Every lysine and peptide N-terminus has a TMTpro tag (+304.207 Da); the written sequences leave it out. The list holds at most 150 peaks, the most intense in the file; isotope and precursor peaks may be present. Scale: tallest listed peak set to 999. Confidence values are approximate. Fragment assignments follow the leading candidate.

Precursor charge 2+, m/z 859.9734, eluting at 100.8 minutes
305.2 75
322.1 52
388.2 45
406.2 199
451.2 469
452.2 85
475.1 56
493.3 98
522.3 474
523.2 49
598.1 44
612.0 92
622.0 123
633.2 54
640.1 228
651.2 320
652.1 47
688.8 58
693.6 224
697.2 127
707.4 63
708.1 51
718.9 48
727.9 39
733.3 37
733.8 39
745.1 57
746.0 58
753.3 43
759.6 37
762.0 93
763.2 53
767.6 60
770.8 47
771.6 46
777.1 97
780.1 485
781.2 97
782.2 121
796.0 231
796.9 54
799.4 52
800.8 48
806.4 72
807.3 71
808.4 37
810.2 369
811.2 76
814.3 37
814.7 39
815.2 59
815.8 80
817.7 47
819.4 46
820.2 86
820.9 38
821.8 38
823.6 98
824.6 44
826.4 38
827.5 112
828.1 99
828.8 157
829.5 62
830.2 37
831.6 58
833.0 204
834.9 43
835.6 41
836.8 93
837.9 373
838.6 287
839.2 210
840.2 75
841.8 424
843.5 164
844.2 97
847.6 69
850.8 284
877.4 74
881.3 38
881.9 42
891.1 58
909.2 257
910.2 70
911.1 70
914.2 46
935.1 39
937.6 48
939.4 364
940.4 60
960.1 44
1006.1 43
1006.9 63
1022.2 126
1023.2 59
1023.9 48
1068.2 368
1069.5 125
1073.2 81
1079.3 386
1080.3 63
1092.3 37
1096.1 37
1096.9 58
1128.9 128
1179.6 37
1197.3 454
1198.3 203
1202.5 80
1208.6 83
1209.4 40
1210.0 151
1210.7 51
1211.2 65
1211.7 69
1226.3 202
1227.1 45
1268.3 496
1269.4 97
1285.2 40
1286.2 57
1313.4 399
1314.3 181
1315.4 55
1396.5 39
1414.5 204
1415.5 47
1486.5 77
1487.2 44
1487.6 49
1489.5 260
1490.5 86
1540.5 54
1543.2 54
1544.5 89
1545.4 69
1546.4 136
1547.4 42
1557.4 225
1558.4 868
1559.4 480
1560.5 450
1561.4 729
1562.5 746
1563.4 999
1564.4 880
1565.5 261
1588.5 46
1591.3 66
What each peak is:
- y1, 451.2
- y2, 522.3
- y3, 651.2
- y4, 780.1
- y5, 909.2
- y6, 1022.2
- y7, 1079.3
- y8, 1226.3
- y9, 1313.4
- b1, 406.2
- b2, 493.3
- b3, 640.1
- b4, 697.2
- b5, 810.2
- b6, 939.4
- b7, 1068.2
- b8, 1197.3
- b9, 1268.3
- y3-18, 633.2
- y5-18, 891.1
- b2-18, 475.1
- b3-18, 622.0
- a3, 612.0
- a5, 782.2
- parent-18^2, 850.8
- y1 iso1, 452.2
- y2 iso1, 523.2
- y3 iso1, 652.1
- y4 iso1, 781.2
- b5 iso1, 811.2
- y5 iso1, 910.2
- b6 iso1, 940.4
- y6 iso1, 1023.2
- y7 iso1, 1080.3
- b8 iso1, 1198.3
- b9 iso1, 1269.4
- y9 iso1, 1314.3
Proposed peptides: {"TSFGLEEEAK": "99%"}
Modifications: only the fixed ones | Calculated mass: 1717.9384 Da | Intensity explained: 36% | Bonds covered: 9 of 9

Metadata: The analysed material came from Bacillus phage SPO1. Sample details: material: phage-infected cell lysate; extract: soluble protein after heat treatment (PISA); multiplexed conditions: buffer control, 3′3′-cGAMP 200 µM, 3′3′-cGG 200 µM; heat gradient 48–58 °C. Digestion protease: trypsin. The mass spectrometer used was Orbitrap Eclipse, with CID as the fragmentation method. Fragment masses are of low resolution, good to about 0.5 m/z.